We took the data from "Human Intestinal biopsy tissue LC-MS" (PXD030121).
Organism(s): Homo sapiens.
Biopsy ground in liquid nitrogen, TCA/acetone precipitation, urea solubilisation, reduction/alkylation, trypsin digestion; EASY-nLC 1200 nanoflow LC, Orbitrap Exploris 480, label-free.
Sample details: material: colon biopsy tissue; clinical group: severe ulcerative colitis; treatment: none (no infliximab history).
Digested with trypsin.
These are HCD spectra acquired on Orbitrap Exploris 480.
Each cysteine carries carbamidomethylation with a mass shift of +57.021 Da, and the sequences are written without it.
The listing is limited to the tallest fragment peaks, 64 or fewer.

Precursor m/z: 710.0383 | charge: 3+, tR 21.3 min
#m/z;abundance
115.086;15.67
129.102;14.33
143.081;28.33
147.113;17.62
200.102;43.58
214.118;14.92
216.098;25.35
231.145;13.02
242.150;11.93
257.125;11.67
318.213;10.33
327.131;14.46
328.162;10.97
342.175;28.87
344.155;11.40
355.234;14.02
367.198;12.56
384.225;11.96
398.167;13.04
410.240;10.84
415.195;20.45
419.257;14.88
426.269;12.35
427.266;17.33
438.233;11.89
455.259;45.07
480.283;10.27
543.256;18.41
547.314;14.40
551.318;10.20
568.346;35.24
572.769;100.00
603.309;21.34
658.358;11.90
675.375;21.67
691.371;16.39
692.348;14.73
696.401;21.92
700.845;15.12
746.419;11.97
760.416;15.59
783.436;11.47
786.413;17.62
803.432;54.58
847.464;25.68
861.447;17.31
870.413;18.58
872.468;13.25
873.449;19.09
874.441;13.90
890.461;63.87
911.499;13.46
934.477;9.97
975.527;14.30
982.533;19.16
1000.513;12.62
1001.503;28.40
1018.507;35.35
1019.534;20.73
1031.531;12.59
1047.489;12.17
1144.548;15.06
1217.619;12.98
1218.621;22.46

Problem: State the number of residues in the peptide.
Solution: It contains 20 residues.

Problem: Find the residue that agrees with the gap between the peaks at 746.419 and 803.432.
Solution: Measured gap 57.013 versus residue mass 57.021: a match to glycine (G).

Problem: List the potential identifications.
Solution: AAAQLLQSQAQQSGAQQTK(carb)K
Confidence: good

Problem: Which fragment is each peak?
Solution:
- 147.11: y1 +K
- 318.21: y2 +K(carb)
- 419.26: y3 +T
- 547.31: y4 +Q
- 675.38: y5 +Q
- 746.42: y6 +A
- 803.43: y7 +G
- 890.46: y8 +S
- 1217.62: y11 +AQQ
- 143.08: b2 +AA
- 214.12: b3 +A
- 342.18: b4 +Q
- 455.26: b5 +L
- 568.35: b6 +L
- 696.40: b7 +Q
- 783.44: b8 +S
- 911.50: b9 +Q
- 982.53: b10 +A
- 129.10: y1-H2O
- 658.36: y5-NH3
- 786.41: y7-NH3
- 872.47: y8-H2O
- 873.45: y8-NH3
- 1000.51: y9-H2O
- 1001.50: y9-NH3
- 438.23: b5-NH3
- 551.32: b6-NH3
- 115.09: a2
- 427.27: a5
- 200.10: internal AQ
- 216.10: internal QS
- 242.15: internal QL
- 257.13: internal QQ
- 328.16: internal QAQ
- 344.16: internal QSQ
- 355.23: internal QLL
- 384.23: internal AAQL
- 415.20: internal QSQA
- 426.27: internal AQLL

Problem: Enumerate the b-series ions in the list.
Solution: b2, b3, b4, b5, b6, b7, b8, b9 and b10.

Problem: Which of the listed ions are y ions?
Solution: y1, y2, y3, y4, y5, y6, y7, y8 and y11.

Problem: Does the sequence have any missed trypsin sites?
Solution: Zero missed sites.